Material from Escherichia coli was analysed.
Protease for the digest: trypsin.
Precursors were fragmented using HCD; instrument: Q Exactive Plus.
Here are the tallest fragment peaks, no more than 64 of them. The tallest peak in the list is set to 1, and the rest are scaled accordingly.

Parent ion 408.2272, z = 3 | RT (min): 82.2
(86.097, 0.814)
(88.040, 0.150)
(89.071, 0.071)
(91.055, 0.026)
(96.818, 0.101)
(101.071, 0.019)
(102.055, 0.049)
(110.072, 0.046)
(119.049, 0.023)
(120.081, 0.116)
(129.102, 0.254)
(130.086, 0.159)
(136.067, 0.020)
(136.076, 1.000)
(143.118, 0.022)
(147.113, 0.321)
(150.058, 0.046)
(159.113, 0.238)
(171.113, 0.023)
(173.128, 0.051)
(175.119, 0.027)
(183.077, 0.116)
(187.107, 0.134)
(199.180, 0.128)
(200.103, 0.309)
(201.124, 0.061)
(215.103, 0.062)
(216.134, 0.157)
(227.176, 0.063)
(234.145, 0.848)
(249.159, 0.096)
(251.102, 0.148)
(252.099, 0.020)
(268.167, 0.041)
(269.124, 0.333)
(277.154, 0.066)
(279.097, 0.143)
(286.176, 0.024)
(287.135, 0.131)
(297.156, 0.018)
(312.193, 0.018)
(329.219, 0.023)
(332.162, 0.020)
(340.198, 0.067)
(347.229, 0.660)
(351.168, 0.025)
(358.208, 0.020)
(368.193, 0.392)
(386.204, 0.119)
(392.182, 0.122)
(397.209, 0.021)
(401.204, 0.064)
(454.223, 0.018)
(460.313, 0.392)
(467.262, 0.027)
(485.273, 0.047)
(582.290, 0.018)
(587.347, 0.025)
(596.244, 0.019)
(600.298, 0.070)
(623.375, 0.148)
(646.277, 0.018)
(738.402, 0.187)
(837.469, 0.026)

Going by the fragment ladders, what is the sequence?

Neutral precursor mass: 1221.660 Da, from m/z 408.2272 at charge 3+.

y-ion ladder, read starting at the C-terminus, from H2O plus a proton (19.018):
y1 147.113: +128.095 = K
y2 234.145: +87.032 = S
y3 347.229: +113.084 = L/I
y4 460.313: +113.084 = L/I
y5 623.375: +163.062 = Y
y6 738.402: +115.027 = D
y7 837.469: +99.067 = V
Beyond the last y ion, up to the whole peptide (MH+): 385.20 = a gap, not read here

b ions: N-terminus first, starting mass one proton (1.007):
b2 200.103: +199.096 = perhaps A + Q (order unknown)
b3 287.135: +87.032 = S
b4 386.204: +99.069 = V
b5 485.273: +99.069 = V
b6 600.298: +115.025 = D

That gives [199.096 Da]SVVDYLLSK; these steps do not settle the rest. L stands for leucine or isoleucine, which have the same mass.

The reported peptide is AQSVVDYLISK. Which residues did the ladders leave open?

199.096: AQ, 199.096 by calculation
Calculated mass 1221.661 Da; observed 1221.660 Da.

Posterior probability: 99%
Peak annotations:
136.076  imm Y
234.145  y2
86.097  imm L/I
347.229  y3
368.193  b4-H2O
460.313  y4
269.124  b3-H2O
147.113  y1
200.103  b2
129.102  y1-H2O
159.113  internal-SV-CO
738.402  y6
130.086  y1-NH3
216.134  y2-H2O
88.040  imm D
251.102  internal-DY-CO
623.375  y5
279.097  internal-DY
187.107  internal-SV
287.135  b3
199.180  internal-LI-CO
392.182  internal-DYL
386.204  b4
183.077  b2-NH3
249.159  internal-YL-CO
600.298  b6
277.154  internal-YL
401.204  internal-SVVD
227.176  internal-LI
215.103  internal-VD
201.124  internal-IS
173.128  internal-IS-CO
485.273  b5
268.167  internal-SVV-H2O
467.262  b5-H2O
837.469  y7
286.176  internal-SVV
329.219  y3-H2O
358.208  a4
101.071  imm Q
582.290  b6-H2O
312.193  y5++